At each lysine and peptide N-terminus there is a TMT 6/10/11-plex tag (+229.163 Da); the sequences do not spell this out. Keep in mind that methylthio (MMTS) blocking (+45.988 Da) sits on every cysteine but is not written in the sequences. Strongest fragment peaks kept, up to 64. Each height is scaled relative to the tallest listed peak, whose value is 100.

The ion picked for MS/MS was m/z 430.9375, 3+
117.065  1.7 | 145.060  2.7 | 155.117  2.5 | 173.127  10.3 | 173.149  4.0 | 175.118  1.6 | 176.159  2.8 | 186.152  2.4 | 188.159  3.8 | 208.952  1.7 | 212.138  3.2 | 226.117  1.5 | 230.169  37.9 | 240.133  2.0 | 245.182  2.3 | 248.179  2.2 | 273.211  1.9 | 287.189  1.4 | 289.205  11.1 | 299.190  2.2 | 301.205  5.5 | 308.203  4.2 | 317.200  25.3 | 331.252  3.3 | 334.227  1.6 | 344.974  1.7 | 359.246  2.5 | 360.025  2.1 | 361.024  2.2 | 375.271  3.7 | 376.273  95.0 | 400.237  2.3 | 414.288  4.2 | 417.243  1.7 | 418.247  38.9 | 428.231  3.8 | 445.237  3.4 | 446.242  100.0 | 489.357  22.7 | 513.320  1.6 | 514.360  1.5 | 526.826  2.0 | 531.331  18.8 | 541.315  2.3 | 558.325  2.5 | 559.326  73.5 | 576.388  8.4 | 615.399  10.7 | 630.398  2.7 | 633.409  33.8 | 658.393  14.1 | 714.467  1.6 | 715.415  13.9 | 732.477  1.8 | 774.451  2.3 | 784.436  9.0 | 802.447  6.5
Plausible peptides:
#1 SEIVGSIK	99%
Chemical formula: C52[13C]8H105N11[15N]2O17
Monoisotopic mass: 1289.7960 Da
Share of listed intensity explained: 87%
Bond coverage: 7 of 7
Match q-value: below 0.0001
Neutral mass: 1289.791 Da
Stretches of unproven order: none
Fragment annotation: 446.242 = b2; 376.273 = y1; 559.326 = b3; 418.247 = a2; 230.169 = cleaved tag; 633.409 = y4; 317.200 = b1; 489.357 = y2; 531.331 = a3; 658.393 = b4; 715.415 = b5; 289.205 = a1; 615.399 = y4-H2O; 784.436 = b6-H2O; 576.388 = y3; 802.447 = b6; 308.203 = y4-H2O²⁺; 428.231 = b2-H2O; 630.398 = a4; 145.060 = internal GS; 359.246 = y1-NH3; 245.182 = y2²⁺; 541.315 = b3-H2O; 774.451 = a6; 732.477 = y5; 117.065 = internal GS-CO; 714.467 = y5-H2O

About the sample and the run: The study covers Mus musculus and Rattus norvegicus. The peptides result from digestion with trypsin. Acquisition instrument: Q Exactive HF.